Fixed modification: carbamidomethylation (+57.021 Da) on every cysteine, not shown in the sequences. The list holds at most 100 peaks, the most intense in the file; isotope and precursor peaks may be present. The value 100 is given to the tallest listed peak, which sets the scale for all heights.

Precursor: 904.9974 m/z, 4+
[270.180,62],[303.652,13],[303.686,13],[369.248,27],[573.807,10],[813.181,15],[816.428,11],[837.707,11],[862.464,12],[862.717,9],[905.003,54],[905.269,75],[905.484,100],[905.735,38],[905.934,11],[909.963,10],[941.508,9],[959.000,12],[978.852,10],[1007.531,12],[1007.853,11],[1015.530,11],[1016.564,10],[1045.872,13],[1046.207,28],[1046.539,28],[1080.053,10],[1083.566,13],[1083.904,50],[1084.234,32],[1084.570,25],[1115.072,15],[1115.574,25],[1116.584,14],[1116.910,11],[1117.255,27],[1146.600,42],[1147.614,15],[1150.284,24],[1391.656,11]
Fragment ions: b(3)+ = 270.180; b(4)+ = 369.248; y(11)++ = 573.807; y(15)++ = 816.428; y(32)++++ = 862.464; y(32)++++ isotope = 862.717; y(18)++ = 959.000; y(28)+++ = 1007.531; y(19)++ = 1015.530; y(29)+++ = 1045.872; y(29)+++ isotope = 1046.207; y(29)+++ 2nd isotope = 1046.539; y(30)+++ = 1083.566; y(21)++ = 1115.072; y(21)++ isotope = 1115.574; y(11)+ = 1146.600
Best hit: AVVVLDAQDKVIHAQLVGEIKDEPNYDAALAALK [90%]
Elemental formula: C162H266N42O51
Calculated monoisotopic mass: 3615.9512 Da
Mass error: +2.6 ppm
Intensity explained: 35%
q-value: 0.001
From protein: Thiol peroxidase (tpx, A0A108EYB4)
Position in protein: 134-167

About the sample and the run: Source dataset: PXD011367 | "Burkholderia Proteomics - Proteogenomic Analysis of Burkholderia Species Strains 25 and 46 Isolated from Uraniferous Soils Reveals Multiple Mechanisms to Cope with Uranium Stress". The material is from Burkholderia sp. H5.7(2011). Experimental condition: strain: SRS-46; genome: SAMN08567954; material: cells; treatment: untreated (no uranium); dose: 0 µM uranium; time: 1 day; medium: 4 M medium with 0.04% yeast extract. Digestion of the proteins employed trypsin. Instrument: Q Exactive.